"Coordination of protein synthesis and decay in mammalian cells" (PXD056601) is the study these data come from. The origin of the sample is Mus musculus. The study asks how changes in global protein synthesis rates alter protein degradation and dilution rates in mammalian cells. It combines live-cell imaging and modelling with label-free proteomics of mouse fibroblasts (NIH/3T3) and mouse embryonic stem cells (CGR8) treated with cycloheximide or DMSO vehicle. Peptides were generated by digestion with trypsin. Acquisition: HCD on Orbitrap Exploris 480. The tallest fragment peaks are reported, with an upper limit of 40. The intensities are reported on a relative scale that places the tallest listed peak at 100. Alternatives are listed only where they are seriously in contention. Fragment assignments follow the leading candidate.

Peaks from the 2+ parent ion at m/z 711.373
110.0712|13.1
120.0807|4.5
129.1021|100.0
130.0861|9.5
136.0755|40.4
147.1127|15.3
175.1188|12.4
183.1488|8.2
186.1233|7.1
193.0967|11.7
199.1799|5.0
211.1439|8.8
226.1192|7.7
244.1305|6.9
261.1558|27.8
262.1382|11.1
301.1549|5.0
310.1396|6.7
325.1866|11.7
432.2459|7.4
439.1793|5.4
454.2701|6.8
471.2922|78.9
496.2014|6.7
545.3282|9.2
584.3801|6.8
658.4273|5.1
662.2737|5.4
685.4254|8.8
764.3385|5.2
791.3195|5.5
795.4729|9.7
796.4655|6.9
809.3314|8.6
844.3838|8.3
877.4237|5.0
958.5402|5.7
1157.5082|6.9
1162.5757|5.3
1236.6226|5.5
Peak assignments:
147.1127	y1 +K
262.1382	y2 +D
432.2459	y4 +GI
545.3282	y5 +L
795.4729	y7 +HI
958.5402	y8 +Y
1236.6226	y10 +DY
186.1233	b2 +GK
301.1549	b3 +D
764.3385	b6 +YYH
877.4237	b7 +I
129.1021	y1-H2O
130.0861	y1-NH3
244.1305	y2-H2O
110.0712	imm H
136.0755	imm Y
Candidate: GKDYYHILGIDK
How sure: almost certain
PTMs: none | Molecular formula: C66H100N16O19 | Calculated mass: 1420.7351 Da | Matched intensity: 49% | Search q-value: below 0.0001 | From protein: DnaJ homolog subfamily B member 4 (Dnajb4, Q9D832) | Location: 2-13
Probable co-eluting peptide: GYKPPDEGPSEYQTIPLNK (3+), giving y2 261.1558, y4 471.2922, y5 584.3801, y6 685.4254, b8 844.3838, b11 1157.5082